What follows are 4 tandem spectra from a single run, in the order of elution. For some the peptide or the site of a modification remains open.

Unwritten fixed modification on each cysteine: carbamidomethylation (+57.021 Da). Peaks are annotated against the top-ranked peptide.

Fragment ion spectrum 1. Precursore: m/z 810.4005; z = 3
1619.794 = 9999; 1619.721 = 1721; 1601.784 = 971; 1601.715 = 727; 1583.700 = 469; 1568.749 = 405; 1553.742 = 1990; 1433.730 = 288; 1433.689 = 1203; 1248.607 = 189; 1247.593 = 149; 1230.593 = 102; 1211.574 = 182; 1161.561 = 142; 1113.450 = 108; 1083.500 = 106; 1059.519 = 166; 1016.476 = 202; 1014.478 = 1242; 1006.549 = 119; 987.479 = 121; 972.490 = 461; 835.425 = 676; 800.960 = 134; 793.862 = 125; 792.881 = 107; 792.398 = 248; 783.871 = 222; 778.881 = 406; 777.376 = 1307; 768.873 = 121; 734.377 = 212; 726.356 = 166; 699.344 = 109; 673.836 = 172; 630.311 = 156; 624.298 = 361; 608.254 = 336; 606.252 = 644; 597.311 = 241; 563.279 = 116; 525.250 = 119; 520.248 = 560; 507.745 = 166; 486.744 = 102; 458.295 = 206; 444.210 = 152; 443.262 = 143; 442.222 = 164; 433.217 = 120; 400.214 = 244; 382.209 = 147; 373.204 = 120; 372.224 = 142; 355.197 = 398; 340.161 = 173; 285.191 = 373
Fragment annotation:
777.38	y19³⁺
972.49	b8
778.88	y13²⁺
624.30	b11²⁺
1248.61	b11+i
673.84	b12²⁺
1059.52	b9
1247.59	b11
486.74	b8²⁺
Candidate sequences:
1. VMRHPDHVSSTVYLWAHHEK | 0.75

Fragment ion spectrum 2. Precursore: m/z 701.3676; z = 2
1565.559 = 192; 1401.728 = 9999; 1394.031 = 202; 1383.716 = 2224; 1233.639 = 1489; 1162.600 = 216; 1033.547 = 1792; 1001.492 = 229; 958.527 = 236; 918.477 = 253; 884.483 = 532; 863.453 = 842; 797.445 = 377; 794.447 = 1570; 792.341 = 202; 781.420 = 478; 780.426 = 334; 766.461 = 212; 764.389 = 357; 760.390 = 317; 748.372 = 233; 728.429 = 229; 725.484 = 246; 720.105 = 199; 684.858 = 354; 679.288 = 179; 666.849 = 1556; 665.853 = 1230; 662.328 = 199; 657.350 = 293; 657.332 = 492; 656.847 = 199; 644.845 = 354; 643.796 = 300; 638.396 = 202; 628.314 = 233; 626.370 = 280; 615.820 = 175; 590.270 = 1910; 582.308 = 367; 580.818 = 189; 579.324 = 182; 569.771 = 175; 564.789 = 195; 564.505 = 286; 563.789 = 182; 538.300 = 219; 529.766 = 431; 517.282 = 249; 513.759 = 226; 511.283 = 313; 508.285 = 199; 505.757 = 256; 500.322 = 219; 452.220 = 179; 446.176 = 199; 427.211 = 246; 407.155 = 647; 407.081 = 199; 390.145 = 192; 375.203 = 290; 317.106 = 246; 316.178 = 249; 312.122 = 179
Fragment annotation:
1401.73	precursor
794.45	b7
863.45	y7
764.39	y6
517.28	y9²⁺
628.31	b11²⁺
Candidate sequences:
1. (ac)-TPQLGVRPFGCK | 0.70

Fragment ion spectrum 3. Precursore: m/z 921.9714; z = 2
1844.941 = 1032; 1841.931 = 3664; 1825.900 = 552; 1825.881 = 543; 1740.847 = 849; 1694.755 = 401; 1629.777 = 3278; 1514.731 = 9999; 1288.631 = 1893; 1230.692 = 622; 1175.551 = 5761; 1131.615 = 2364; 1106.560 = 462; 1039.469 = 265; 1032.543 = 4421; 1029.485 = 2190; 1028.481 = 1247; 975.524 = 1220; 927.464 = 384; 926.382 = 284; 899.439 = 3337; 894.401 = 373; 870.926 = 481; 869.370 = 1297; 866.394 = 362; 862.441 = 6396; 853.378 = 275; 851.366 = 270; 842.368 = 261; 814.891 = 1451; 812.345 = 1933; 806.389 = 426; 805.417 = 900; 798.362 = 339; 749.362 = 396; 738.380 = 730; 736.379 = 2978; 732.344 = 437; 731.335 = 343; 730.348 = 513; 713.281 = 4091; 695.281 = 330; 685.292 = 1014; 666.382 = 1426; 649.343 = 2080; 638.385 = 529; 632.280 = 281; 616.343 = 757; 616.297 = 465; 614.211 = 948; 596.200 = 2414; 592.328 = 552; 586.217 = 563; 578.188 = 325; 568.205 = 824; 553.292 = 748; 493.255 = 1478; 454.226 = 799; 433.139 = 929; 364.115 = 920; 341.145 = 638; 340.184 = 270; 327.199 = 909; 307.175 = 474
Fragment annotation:
736.38	y6
649.34	y5
666.38	b7
327.20	b4
805.42	b15²⁺
638.39	a7
Candidate sequences:
1. VLGGELPESQPSRCVSK | 0.30

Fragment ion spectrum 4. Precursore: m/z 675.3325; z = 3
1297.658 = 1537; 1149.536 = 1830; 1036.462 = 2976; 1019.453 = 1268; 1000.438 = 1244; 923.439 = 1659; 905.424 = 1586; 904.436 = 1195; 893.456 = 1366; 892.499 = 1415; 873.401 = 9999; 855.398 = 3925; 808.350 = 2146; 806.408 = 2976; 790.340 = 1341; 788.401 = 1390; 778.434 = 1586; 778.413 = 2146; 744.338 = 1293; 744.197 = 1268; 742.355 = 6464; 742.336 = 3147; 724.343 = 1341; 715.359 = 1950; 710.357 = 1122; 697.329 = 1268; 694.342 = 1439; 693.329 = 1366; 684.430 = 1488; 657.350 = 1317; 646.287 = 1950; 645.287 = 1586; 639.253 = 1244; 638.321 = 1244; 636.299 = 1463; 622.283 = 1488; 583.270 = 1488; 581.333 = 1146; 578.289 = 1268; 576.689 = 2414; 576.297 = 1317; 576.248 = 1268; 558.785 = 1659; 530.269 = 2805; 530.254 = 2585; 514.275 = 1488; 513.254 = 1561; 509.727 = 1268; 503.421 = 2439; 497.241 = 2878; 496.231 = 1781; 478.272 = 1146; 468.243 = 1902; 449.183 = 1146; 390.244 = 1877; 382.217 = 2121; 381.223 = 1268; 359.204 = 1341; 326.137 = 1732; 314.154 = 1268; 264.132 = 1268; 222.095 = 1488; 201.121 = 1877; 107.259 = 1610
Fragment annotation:
497.24	b5-NH3
201.12	b2
905.42	y8
893.46	b8
Candidate sequences:
1. TVQANELHPEDTVQSPMK | 0.30
2. ISSCGVAMIM(ox)RTVSNQPR via the M+1 peak | 0.15
More than one sequence is compatible with the scan.

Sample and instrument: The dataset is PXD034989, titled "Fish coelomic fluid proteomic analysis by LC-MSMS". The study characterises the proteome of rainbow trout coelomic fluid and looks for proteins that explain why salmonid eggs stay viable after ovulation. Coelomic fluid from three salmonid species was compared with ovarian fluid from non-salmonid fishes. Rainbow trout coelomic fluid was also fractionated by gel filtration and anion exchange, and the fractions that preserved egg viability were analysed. Digestion protease: trypsin. MS/MS acquired on timsTOF Pro.